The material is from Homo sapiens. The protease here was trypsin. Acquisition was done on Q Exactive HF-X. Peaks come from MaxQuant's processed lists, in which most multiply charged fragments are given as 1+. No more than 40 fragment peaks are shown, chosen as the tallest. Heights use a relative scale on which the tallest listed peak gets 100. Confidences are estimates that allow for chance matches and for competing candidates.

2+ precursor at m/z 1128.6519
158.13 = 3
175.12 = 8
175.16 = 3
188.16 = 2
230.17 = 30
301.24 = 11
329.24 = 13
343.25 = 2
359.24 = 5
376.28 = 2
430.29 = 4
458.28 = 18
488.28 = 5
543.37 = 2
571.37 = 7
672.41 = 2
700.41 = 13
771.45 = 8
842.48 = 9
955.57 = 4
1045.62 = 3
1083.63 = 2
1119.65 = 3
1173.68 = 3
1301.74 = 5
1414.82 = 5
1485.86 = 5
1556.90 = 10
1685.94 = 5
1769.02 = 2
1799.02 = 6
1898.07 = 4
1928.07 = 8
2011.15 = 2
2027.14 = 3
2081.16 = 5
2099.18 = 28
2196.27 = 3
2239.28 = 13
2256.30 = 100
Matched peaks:
  175.12 y(1)
  359.24 y(3)
  488.28 y(4)
  1045.62 y(7)
  1173.68 y(8)
  1301.74 y(9)
  1414.82 y(10)
  1485.86 y(11)
  1556.90 y(12)
  1685.94 y(13)
  1799.02 y(14)
  1928.07 y(15)
  329.24 b(1)
  458.28 b(2)
  571.37 b(3)
  700.41 b(4)
  771.45 b(5)
  842.48 b(6)
  955.57 b(7)
  1083.63 b(8)
  1769.02 b(12)
  1898.07 b(13)
  2011.15 b(14)
  301.24 a(1)
  430.29 a(2)
  543.37 a(3)
  672.41 a(4)
  1119.65 precursor-H2O++
  2256.30 precursor
  230.17 whole tag
Candidate sequences:
* (tmt)-VELEAALQQAK(tmt)EELAR (99%)
Mods: a TMT 6/10/11-plex tag on the N-terminus and a TMT 6/10/11-plex tag on K11
Formula: C93[13C]8H172N24[15N]2O31
Error: +0.1 ppm
Backbone bonds with an ion: 13 of 15
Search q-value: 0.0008
From protein: Keratin, type II cytoskeletal 4 (KRT4, P19013)
Position in protein: 402-417
Protein's organism: Homo sapiens
Measured neutral mass: 2255.289 Da